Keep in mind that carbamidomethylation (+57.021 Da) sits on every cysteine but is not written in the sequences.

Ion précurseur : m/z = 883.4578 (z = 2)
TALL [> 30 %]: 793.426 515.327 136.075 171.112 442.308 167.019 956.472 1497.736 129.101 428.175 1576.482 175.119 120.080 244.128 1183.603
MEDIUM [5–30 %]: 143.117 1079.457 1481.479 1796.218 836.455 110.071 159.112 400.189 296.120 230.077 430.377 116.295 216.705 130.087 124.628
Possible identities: {"IGVPTDNIYYN[Deamidated]GALVR": "90%"}
Modified residues: deamidation on N11; Formula: C80H124N20O25; Theoretical neutral mass: 1764.9046 Da; Intensity explained: 48%; Backbone bonds with an ion: 6 of 15; From protein: Cof-like hydrolase (HMPREF9195_01041, A0AA87NSI2); Residues: 54-69
Identified fragments: 793.426 [y7]; 515.327 [y5]; 136.075 [immonium Y]; 171.112 [b2]; 956.472 [y8]; 428.175 [PTDN internal]; 175.119 [y1]; 1183.603 [y10]; 143.117 [a2]; 230.077 [DN internal]

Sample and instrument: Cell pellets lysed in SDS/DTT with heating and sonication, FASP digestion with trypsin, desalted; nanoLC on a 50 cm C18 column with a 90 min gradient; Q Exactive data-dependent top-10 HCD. Experimental condition: material: cell pellet. Protease: trypsin. The mass spectrometer used for acquisition was Q Exactive.